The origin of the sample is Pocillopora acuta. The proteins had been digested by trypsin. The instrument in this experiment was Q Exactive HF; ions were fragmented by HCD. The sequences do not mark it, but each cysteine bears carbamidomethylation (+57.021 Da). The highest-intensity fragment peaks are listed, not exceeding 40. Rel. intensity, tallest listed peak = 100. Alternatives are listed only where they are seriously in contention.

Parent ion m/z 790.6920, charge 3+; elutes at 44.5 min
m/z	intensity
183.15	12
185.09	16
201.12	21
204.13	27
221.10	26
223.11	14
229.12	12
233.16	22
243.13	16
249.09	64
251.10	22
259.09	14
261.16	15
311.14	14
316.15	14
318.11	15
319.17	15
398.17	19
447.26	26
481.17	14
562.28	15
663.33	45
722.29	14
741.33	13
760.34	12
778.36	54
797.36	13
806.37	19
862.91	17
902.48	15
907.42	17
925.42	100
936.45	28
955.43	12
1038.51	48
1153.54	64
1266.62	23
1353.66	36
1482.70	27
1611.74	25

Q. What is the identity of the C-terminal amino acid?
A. Lysine [K].

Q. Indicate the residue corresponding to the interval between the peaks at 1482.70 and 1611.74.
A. The distance between the peaks is 129.04, which fits the residue mass of glutamate (E), 129.04.

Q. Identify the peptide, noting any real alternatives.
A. M(+15.99)TSYFIEESLDIFDTDKDGK
Conf.: firm, 99%

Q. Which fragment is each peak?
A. 204.13 [y2], 447.26 [y4], 562.28 [y5], 663.33 [y6], 778.36 [y7], 925.42 [y8], 1038.51 [y9], 1153.54 [y10], 1266.62 [y11], 1353.66 [y12], 1482.70 [y13], 1611.74 [y14], 806.37 [y14^2], 862.91 [y15^2], 936.45 [y16^2], 249.09 [b2], 907.42 [y8-H2O], 797.36 [y14-H2O^2], 185.09 [b2-CH4SO], 318.11 [b3-H2O], 741.33 [b6-H2O], 221.10 [a2], 201.12 [internal-SL], 223.11 [internal-SY-CO], 229.12 [internal-LD], 233.16 [internal-FI-CO], 243.13 [internal-IE], 251.10 [internal-SY], 259.09 [internal-EE], 261.16 [internal-FI], 311.14 [internal-YF], 316.15 [internal-SLD], 398.17 [internal-SYF]